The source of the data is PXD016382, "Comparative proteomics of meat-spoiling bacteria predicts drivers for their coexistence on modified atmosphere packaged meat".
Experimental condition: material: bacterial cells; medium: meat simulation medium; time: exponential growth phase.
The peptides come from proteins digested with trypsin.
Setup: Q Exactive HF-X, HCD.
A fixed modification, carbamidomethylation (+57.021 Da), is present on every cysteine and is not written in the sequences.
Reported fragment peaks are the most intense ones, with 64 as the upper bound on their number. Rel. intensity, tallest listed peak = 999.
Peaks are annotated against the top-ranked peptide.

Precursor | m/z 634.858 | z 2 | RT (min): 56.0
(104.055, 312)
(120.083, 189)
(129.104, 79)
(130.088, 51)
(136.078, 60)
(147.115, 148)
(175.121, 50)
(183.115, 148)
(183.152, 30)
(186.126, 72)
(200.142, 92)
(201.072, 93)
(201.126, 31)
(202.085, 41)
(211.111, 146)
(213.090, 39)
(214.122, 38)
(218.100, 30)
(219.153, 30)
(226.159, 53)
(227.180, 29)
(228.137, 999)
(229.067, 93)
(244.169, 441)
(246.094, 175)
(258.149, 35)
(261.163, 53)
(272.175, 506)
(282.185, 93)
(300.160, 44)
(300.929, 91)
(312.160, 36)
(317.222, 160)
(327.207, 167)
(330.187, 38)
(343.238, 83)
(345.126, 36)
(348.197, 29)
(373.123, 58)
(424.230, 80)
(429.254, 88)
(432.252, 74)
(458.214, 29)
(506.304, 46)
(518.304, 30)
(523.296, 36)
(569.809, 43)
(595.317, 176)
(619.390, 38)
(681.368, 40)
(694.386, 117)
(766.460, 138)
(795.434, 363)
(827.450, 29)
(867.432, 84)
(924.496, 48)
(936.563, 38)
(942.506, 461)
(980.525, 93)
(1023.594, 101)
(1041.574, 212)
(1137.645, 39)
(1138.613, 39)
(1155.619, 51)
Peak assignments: y1 = 147.115, y3 = 317.222, y4 = 432.252, y5 = 595.317, y6 = 694.386, y7 = 795.434, y8 = 942.506, y9 = 1041.574, y10 = 1155.619, b2 = 228.137, b3 = 327.207, y1-18 = 129.104, y1-17 = 130.088, y8-18 = 924.496, b2-17 = 211.111, a2 = 200.142, TV-18 internal = 183.115, NV-28 internal = 186.126, TV internal = 201.126, NV internal = 214.122, VFT-18 internal = 330.187, VFT internal = 348.197, immonium F = 120.083, immonium Y = 136.078
Best candidate: LNVFTVYDGIK [almost certain]
Mods: none
Calculated monoisotopic mass: 1267.6812 Da
Share of listed intensity explained: 53%
Neutral mass: 1267.701 Da
Residues the ladder does not order: G9-I10